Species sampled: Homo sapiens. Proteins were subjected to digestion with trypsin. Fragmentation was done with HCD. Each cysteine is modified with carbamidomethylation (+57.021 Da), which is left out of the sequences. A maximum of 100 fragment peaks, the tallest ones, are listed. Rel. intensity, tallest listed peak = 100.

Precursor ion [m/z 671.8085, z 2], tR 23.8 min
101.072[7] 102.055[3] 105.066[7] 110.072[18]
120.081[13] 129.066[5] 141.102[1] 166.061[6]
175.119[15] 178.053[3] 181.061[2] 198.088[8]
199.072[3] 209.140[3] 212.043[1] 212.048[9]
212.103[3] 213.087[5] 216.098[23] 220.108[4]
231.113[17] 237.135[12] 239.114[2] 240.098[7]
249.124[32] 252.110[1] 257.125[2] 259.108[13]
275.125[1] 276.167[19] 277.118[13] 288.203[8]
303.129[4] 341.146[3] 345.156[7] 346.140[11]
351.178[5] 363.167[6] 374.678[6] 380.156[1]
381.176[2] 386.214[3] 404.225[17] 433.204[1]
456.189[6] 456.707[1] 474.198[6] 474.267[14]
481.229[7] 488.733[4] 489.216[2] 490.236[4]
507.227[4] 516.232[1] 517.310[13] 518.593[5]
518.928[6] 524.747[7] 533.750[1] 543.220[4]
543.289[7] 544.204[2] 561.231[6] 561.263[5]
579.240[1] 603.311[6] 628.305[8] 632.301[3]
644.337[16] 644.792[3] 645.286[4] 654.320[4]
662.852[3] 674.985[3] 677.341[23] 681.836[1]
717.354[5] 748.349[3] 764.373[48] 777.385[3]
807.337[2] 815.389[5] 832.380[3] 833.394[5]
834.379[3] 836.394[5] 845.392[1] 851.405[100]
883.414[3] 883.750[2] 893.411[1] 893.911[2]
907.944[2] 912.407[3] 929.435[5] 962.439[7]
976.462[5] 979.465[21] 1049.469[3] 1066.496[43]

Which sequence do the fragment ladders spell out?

At charge 2+, a precursor m/z of 671.8085 gives a neutral mass of 1341.602 Da.

In the y series, reading runs from the C-terminus and begins at water plus a proton (19.018):
y1 175.119: +156.101 = R
y2 276.167: +101.048 = T
y3 404.225: +128.058 = Q
y4 517.310: +113.085 = L/I
y5 677.341: +160.031 = C(+57.02)
y6 764.373: +87.032 = S
y7 851.405: +87.032 = S
y8 979.465: +128.060 = Q
y9 1066.496: +87.031 = S
What is left from the last y ion to MH+: 276.11 = tentatively E + F, order unknown

From the N-terminus, the b series, with one proton (1.007) as its origin:
b2 277.118: +276.111 = tentatively E + F, order unknown
b(n) 579.240: +302.122 = a gap, not read here

These steps get as far as (276.111 Da)SQSSCLQTR, leaving the gaps open. Leu and Ile weigh the same, so both are written L.

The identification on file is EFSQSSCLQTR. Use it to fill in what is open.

EF weighs 276.111, for the gap of 276.111.
Its calculated mass is 1341.598 Da, and the precursor gives 1341.602.

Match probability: 99%
Interpreted peaks:
101.072 → Q immonium
102.055 → a1
120.081 → F immonium
175.119 → y1
198.088 → int. SQ-H2O
216.098 → int. SQ
249.124 → a2
259.108 → b2-H2O
276.167 → y2
277.118 → b2
303.129 → int. SQS
345.156 → int. FSQ-H2O
346.140 → b3-H2O
363.167 → int. FSQ
386.214 → y3-H2O
404.225 → y3
474.198 → b4-H2O
481.229 → y8-H2O++
489.216 → int. SCLQ
490.236 → y8++
517.310 → y4
524.747 → y9-H2O++
533.750 → y9++
561.231 → b5-H2O
579.240 → b5
677.341 → y5
764.373 → y6
833.394 → y7-H2O
834.379 → y7-NH3
851.405 → y7
962.439 → y8-NH3
979.465 → y8
1049.469 → y9-NH3
1066.496 → y9